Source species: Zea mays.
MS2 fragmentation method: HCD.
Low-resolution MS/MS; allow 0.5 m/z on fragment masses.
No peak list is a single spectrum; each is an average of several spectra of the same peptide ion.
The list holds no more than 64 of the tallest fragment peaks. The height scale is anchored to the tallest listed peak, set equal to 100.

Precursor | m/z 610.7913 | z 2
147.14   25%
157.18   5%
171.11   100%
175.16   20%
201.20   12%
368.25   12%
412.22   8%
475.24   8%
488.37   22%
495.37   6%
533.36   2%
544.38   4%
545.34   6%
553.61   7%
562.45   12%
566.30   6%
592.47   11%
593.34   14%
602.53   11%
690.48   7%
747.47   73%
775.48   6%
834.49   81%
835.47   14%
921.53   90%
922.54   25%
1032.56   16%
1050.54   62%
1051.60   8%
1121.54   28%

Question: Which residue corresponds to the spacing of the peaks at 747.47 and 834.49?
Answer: A gap of 87.02 fits serine (S), residue mass 87.03.

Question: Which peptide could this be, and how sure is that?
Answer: VAESSGDSGANVK 0.99

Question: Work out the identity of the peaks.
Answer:
171.11 → b2
921.53 → y10
834.49 → y9
747.47 → y8
1050.54 → y11
1121.54 → y12
922.54 → y10 iso1
147.14 → y1
488.37 → y5
1032.56 → y11-H2O
835.47 → y9 iso1
1051.60 → y11 iso1
690.48 → y7

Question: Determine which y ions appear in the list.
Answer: y1, y5, y7, y8, y9, y10, y11 and y12.

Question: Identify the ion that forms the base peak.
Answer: The peak at m/z 171.11 comes from b2, that is, the first 2 residues (VA), charge 1+.